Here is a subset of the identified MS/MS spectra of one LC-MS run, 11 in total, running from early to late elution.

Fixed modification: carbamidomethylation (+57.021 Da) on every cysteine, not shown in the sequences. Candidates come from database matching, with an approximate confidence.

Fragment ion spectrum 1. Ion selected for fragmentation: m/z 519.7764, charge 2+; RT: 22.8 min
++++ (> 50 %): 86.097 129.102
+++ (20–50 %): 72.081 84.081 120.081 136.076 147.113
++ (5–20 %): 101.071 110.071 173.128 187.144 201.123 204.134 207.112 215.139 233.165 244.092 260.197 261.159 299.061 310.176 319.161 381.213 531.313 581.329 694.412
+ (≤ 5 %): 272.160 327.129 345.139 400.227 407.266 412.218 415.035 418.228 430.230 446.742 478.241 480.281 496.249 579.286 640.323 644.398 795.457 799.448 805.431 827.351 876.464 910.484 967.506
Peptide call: AGDTITVAYK
Probability correct: 0.99
Modified residues: none | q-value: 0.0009 | Measured neutral mass: 1037.538 Da
What each peak is: {"86.10": "L/I immonium", "129.10": "y_1-H2O+", "136.08": "Y immonium", "147.11": "y_1+", "84.08": "K-NH3 immonium", "72.08": "V immonium", "581.33": "y_5+", "101.07": "a_2+", "244.09": "b_3+", "381.21": "y_3+", "201.12": "internal TV", "173.13": "internal TV-CO", "187.14": "internal TI-CO", "310.18": "y_2+", "215.14": "internal TI", "694.41": "y_6+", "272.16": "internal TVA", "795.46": "y_7+", "327.13": "b_4-H2O+", "345.14": "b_4+", "967.51": "y_9+", "480.28": "y_4+", "446.74": "y_8-H2O++", "910.48": "y_8+", "640.32": "b_7-H2O+"}

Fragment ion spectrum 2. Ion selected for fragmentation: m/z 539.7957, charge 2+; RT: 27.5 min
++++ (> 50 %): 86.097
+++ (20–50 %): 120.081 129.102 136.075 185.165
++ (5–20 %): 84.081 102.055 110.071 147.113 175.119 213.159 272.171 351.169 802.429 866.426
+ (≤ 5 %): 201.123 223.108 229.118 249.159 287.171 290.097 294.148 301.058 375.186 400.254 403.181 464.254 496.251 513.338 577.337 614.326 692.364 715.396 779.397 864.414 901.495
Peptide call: LVSSDIIGM[Oxidation]K
Probability correct: 0.99
Modified residues: oxidation on M9 | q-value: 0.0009 | Measured neutral mass: 1077.577 Da
What each peak is: {"86.10": "L/I immonium", "185.17": "a_2+", "129.10": "y_1-H2O+", "84.08": "K-NH3 immonium", "213.16": "b_2+", "147.11": "y_1+", "802.43": "y_8-CH4SO+", "866.43": "y_8+", "351.17": "y_3+", "201.12": "internal DI-CO", "464.25": "y_4+", "287.17": "y_3-CH4SO+", "403.18": "internal SSDI", "290.10": "internal SSD", "229.12": "internal DI", "400.25": "y_4-CH4SO+", "577.34": "y_5+", "294.15": "y_2+", "715.40": "y_7-CH4SO+", "692.36": "y_6+", "513.34": "y_5-CH4SO+", "779.40": "y_7+", "901.50": "y_9-CH4SO+"}

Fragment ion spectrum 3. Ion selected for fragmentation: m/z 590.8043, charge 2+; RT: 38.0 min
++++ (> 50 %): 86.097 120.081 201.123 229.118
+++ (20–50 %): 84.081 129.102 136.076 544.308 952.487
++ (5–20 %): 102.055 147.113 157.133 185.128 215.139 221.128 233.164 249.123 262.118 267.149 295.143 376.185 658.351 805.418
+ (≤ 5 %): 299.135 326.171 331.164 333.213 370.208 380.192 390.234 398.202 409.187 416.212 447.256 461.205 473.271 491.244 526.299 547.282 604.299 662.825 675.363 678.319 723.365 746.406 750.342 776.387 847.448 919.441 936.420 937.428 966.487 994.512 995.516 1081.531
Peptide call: VEFFNPGGSVK
Probability correct: 0.99
Modified residues: none | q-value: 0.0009 | Measured neutral mass: 1179.594 Da
What each peak is: {"120.08": "F immonium", "201.12": "a_2+", "229.12": "b_2+", "544.31": "y_6+", "129.10": "y_1-H2O+", "952.49": "y_9+", "84.08": "K-NH3 immonium", "147.11": "y_1+", "658.35": "y_7+", "805.42": "y_8+", "102.06": "E immonium", "267.15": "internal FF-CO", "262.12": "internal FN", "376.19": "b_3+", "295.14": "internal FF", "447.26": "y_5+", "390.23": "y_4+", "1081.53": "y_10+", "299.14": "internal PGGS", "526.30": "y_6-H2O+", "409.19": "internal FFN", "398.20": "internal PGGSV", "333.21": "y_3+"}

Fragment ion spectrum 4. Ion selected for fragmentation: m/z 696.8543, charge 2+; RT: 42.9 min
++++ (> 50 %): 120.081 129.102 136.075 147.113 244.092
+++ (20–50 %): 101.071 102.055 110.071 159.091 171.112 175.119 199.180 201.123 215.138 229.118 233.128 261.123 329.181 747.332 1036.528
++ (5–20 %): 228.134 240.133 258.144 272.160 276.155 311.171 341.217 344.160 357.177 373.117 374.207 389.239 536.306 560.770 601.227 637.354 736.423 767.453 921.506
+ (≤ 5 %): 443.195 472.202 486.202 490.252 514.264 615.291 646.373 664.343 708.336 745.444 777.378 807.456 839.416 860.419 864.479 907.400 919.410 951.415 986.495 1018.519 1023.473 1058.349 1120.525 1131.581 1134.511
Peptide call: AGDIDGGAVTFIEK
Probability correct: 0.99
Modified residues: none | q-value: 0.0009 | Measured neutral mass: 1391.694 Da
What each peak is: {"129.10": "y_1-H2O+", "120.08": "F immonium", "244.09": "b_3+", "147.11": "y_1+", "1036.53": "y_10+", "102.06": "E immonium", "101.07": "a_2+", "329.18": "a_4+", "228.13": "internal GAV", "258.14": "y_2-H2O+", "921.51": "y_9+", "276.16": "y_2+", "389.24": "y_3+", "357.18": "b_4+", "637.35": "y_5+", "736.42": "y_6+", "272.16": "internal AVT", "536.31": "y_4+", "864.48": "y_8+", "472.20": "b_5+", "1018.52": "y_10-H2O+", "807.46": "y_7+"}

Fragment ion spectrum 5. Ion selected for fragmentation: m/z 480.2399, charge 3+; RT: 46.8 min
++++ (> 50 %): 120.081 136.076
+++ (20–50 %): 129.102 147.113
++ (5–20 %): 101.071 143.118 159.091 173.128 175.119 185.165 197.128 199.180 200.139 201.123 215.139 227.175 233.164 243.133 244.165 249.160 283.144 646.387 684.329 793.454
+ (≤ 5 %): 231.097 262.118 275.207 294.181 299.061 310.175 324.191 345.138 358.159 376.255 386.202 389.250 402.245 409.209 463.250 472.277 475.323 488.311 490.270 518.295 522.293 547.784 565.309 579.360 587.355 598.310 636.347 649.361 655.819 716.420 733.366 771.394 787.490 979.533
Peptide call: AGDTDWFKEITR
Probability correct: 0.90
Modified residues: none | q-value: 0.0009 | Measured neutral mass: 1437.698 Da
What each peak is: {"120.08": "F immonium", "175.12": "y_1+", "159.09": "W immonium", "101.07": "a_2+", "684.33": "y_11++", "793.45": "y_6+", "646.39": "y_5+", "598.31": "y_9++", "518.30": "y_4+", "490.27": "y_7++", "389.25": "y_3+", "655.82": "y_10++", "472.28": "internal KEIT", "979.53": "y_7+", "547.78": "y_8++", "345.14": "b_4+"}

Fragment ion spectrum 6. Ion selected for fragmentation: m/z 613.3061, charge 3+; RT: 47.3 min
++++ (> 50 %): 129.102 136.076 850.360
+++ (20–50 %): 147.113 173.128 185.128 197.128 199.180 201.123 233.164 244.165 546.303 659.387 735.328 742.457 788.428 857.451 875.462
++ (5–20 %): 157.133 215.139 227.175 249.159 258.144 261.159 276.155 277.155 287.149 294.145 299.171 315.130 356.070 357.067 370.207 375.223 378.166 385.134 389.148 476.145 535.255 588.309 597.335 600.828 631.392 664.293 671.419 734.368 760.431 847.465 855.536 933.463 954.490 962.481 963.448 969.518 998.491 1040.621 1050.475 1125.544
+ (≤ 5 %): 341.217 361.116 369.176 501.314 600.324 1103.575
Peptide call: FRELLESLDAECVEK
Probability correct: 0.99
Modified residues: only the fixed ones | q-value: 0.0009 | Measured neutral mass: 1836.896 Da
What each peak is: {"129.10": "y_1-H2O+", "850.36": "y_7+", "147.11": "y_1+", "788.43": "b_6+", "857.45": "b_7-H2O+", "875.46": "b_7+", "659.39": "b_5+", "735.33": "y_6+", "546.30": "b_4+", "535.26": "y_4+", "664.29": "y_5+", "258.14": "y_2-H2O+", "963.45": "y_8+", "276.16": "y_2+", "1050.48": "y_9+", "847.47": "a_7+", "631.39": "a_5+", "375.22": "y_3+", "760.43": "a_6+", "287.15": "b_2-NH3+", "389.15": "internal ECV", "476.15": "internal DAEC", "361.12": "internal AEC", "1103.58": "b_9+"}

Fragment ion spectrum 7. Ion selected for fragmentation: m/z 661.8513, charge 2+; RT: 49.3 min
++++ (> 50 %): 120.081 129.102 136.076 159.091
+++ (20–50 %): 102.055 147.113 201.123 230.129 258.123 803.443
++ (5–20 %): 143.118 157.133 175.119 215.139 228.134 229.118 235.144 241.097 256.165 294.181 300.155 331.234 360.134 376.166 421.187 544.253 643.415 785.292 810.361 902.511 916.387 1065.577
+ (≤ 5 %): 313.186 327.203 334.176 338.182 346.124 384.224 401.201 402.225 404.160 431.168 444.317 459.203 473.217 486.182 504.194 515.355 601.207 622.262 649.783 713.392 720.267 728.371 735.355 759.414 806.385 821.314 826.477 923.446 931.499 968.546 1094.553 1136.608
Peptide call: WAYVCGAAIAIK
Probability correct: 0.99
Modified residues: only the fixed ones | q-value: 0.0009 | Measured neutral mass: 1321.688 Da
What each peak is: {"136.08": "Y immonium", "129.10": "y_1-H2O+", "159.09": "W immonium", "258.12": "b_2+", "147.11": "y_1+", "230.13": "a_2+", "803.44": "y_8+", "902.51": "y_9+", "1065.58": "y_10+", "331.23": "y_3+", "421.19": "b_3+", "643.42": "y_7+", "360.13": "internal CGAA", "256.17": "internal AAI", "1136.61": "y_11+", "313.19": "internal GAAI", "444.32": "y_4+", "515.36": "y_5+", "334.18": "internal AYV", "327.20": "internal AAIA", "402.23": "y_8++"}

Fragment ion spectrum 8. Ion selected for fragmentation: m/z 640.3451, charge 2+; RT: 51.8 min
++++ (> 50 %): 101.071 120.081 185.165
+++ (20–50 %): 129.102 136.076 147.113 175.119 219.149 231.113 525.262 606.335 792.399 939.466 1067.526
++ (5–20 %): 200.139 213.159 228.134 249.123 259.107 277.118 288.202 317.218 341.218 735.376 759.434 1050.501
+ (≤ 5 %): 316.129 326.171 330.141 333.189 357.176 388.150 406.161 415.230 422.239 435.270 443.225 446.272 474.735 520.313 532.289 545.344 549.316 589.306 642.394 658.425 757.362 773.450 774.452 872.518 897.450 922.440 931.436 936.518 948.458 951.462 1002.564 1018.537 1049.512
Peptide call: VIQFGEGNFLR
Probability correct: 0.99
Modified residues: none | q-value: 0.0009 | Measured neutral mass: 1278.676 Da
What each peak is: {"120.08": "F immonium", "185.17": "a_2+", "101.07": "Q immonium", "939.47": "y_8+", "792.40": "y_7+", "1067.53": "y_9+", "525.26": "y_9-H2O++", "175.12": "y_1+", "606.34": "y_5+", "213.16": "b_2+", "341.22": "b_3+", "1050.50": "y_9-NH3+", "735.38": "y_6+", "288.20": "y_2+", "435.27": "y_3+", "549.32": "y_4+", "1049.51": "y_9-H2O+", "589.31": "y_5-NH3+", "922.44": "y_8-NH3+", "532.29": "y_4-NH3+"}

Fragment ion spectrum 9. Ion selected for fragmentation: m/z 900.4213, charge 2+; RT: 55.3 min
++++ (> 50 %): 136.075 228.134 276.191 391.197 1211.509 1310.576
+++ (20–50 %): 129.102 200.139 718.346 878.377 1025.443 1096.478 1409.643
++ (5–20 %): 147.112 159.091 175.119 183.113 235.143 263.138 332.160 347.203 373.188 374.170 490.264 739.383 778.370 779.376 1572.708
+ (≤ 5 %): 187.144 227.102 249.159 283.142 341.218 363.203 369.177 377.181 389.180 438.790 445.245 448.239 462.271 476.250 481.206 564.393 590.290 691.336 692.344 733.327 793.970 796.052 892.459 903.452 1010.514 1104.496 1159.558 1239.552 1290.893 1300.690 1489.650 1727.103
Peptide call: NLYVVDAFCGANEATR
Probability correct: 0.99
Modified residues: only the fixed ones | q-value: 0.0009 | Measured neutral mass: 1798.828 Da
What each peak is: {"391.20": "b_3+", "136.08": "Y immonium", "1310.58": "y_12+", "1211.51": "y_11+", "228.13": "b_2+", "200.14": "a_2+", "1096.48": "y_10+", "1025.44": "y_9+", "878.38": "y_8+", "1409.64": "y_13+", "718.35": "y_7+", "1572.71": "y_14+", "263.14": "internal YV", "490.26": "b_4+", "235.14": "internal YV-CO", "175.12": "y_1+", "347.20": "y_3+", "374.17": "b_3-NH3+", "373.19": "b_3-H2O+", "590.29": "y_5+", "363.20": "a_3+", "476.25": "y_4+", "462.27": "a_4+"}

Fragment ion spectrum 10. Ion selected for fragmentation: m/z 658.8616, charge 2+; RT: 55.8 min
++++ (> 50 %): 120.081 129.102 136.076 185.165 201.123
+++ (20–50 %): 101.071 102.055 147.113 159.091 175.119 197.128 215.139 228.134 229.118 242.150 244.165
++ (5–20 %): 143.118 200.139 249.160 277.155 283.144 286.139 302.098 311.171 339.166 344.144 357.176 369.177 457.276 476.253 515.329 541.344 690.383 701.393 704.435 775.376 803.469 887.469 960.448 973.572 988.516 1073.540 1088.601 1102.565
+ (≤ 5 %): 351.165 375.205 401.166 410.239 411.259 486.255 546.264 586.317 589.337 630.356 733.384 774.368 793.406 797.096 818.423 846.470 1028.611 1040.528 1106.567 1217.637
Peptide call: VEDGILTITMPK
Probability correct: 0.99
Modified residues: none | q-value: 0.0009 | Measured neutral mass: 1315.709 Da
What each peak is: {"129.10": "y_1-H2O+", "201.12": "a_2+", "147.11": "y_1+", "229.12": "b_2+", "244.17": "y_2+", "102.06": "E immonium", "803.47": "y_7+", "1088.60": "y_10+", "690.38": "y_6+", "286.14": "internal DGI", "302.10": "internal EDG", "476.25": "y_4+", "344.14": "b_3+", "973.57": "y_9+", "375.21": "y_3+", "401.17": "b_4+", "1217.64": "y_11+", "589.34": "y_5+"}

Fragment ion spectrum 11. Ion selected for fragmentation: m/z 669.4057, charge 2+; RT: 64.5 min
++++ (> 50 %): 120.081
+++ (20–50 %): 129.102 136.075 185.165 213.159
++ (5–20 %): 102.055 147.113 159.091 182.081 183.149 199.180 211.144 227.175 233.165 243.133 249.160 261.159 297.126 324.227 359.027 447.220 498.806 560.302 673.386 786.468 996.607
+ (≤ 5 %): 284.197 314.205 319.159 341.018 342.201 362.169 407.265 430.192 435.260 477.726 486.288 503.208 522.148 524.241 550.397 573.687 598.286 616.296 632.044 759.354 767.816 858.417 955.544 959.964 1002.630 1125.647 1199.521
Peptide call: VLEPILLIQGDK
Probability correct: 0.99
Modified residues: none | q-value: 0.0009 | Measured neutral mass: 1336.797 Da
What each peak is: {"185.17": "a_2+", "129.10": "y_1-H2O+", "213.16": "b_2+", "996.61": "y_9+", "147.11": "y_1+", "102.06": "E immonium", "786.47": "y_7+", "560.30": "y_5+", "324.23": "internal PIL", "498.81": "y_9++", "673.39": "y_6+", "447.22": "y_4+", "1125.65": "y_10+", "319.16": "y_3+", "342.20": "b_3+", "314.21": "a_3+", "550.40": "internal PILLI", "1002.63": "b_9-NH3+", "430.19": "y_4-NH3+"}

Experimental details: Digestion: trypsin. Measured on Q Exactive HF.